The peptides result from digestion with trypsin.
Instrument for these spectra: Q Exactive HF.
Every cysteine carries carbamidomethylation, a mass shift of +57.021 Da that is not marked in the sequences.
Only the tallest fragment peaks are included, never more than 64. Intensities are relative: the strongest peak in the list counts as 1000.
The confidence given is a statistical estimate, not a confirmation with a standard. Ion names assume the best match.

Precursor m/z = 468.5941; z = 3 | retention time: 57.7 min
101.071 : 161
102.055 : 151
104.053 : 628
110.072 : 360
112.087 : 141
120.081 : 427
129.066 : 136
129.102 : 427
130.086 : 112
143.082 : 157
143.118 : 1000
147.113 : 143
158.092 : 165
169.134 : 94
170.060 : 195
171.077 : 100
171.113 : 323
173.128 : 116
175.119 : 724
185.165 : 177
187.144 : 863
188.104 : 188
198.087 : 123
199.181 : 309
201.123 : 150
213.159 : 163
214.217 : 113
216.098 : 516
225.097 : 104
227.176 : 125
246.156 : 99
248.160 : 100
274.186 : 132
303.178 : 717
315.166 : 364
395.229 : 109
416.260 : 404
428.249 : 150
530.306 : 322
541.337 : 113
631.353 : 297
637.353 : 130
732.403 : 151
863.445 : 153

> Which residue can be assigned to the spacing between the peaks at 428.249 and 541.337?
It works out to 113.088, which fits leucine or isoleucine (L/I) (residue mass 113.084).

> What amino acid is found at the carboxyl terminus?
Arginine (R).

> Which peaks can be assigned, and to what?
{"int. GA-CO": 101.071, "immonium M": 104.053, "immonium R-NH3": 112.087, "int. GA": 129.066, "int. LG-CO": 143.118, "y1-NH3": 158.092, "int. LG": 171.113, "int. TV-CO": 173.128, "y1": 175.119, "int. VI-CO": 185.165, "a2": 188.104, "b2-H2O": 198.087, "int. II-CO": 199.181, "int. TV": 201.123, "int. VI": 213.159, "b2": 216.098, "int. II": 227.176, "y2": 246.156, "y3": 303.178, "b3": 315.166, "y4": 416.260, "b4": 428.249, "y5": 530.306, "b5": 541.337, "y6": 631.353, "y7": 732.403, "y8": 863.445}

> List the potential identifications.
NTVIIMTTNLGAR [99%]

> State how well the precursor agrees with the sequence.
theoretical_mz=468.5940; error=+0.2 ppm.

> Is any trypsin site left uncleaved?
There are none.

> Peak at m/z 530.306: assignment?
m/z 530.306 is labelled y5, which refers to the last 5 residues (NLGAR), charge 1+.